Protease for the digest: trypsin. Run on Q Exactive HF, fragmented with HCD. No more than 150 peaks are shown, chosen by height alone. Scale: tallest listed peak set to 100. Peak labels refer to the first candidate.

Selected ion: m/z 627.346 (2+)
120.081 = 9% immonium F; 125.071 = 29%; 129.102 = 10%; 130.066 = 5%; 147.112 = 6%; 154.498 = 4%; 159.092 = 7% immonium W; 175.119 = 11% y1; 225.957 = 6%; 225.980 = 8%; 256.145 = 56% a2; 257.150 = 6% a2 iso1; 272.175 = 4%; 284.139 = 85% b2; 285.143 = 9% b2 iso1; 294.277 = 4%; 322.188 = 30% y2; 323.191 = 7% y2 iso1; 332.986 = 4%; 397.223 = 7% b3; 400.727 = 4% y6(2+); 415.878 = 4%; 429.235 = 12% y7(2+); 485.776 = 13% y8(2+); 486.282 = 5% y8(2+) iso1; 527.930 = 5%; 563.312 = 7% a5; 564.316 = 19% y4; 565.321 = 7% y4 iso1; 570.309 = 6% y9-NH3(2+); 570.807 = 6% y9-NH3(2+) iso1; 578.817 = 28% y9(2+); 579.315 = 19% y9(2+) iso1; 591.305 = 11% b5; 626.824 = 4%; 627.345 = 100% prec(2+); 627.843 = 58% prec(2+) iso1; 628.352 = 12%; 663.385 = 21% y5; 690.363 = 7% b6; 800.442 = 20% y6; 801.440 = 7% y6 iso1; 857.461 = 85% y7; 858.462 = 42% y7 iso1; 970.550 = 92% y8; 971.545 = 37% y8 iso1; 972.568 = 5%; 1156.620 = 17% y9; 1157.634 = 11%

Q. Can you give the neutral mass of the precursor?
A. With 1.00728 as the proton mass, (m/z − 1.00728) × 2 = 1252.677 Da.

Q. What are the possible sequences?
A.
* PWLGHVLEFR: 99%

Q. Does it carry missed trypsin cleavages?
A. There are none.

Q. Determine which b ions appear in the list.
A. b2, b3, b5 and b6.

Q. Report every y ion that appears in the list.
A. y1, y2, y4, y5, y6, y7, y8 and y9.